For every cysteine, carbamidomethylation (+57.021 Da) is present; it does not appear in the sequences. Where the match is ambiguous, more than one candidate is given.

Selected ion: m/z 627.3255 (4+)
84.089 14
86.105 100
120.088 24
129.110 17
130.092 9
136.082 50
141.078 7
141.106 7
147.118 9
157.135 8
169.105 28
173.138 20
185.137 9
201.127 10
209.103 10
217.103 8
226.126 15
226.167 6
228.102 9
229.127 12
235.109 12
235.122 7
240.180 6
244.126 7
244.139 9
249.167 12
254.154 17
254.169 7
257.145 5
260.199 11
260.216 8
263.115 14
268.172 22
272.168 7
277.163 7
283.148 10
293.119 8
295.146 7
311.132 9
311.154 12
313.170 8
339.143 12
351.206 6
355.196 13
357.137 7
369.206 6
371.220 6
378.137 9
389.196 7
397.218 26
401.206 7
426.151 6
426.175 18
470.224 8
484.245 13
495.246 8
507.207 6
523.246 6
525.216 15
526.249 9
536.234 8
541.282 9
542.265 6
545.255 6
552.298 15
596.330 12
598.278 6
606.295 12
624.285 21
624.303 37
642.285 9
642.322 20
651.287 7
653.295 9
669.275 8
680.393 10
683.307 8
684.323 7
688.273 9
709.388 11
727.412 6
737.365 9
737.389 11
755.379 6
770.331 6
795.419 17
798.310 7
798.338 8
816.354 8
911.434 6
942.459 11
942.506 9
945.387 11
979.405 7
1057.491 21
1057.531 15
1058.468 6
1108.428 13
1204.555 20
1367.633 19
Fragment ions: y2 260.199, y4 552.298, y5 680.393, y6 795.419, y7 942.506, y8 1057.531, y10 1367.633, y10^2 684.323, b5 484.245, b8 755.379, y3-H2O 371.220, b6-H2O 523.246, b7-H2O 624.303, b8-H2O 737.389
Plausible peptides:
1. PAVESGTIIASIYFDFDKYEIK: 80%
2. another sequence or form: 20%

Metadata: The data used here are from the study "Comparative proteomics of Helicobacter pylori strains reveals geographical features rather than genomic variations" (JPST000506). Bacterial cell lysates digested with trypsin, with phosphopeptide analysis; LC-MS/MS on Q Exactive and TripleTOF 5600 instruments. Sample conditions: organism: Helicobacter pylori. Peptides were produced with trypsin as the protease.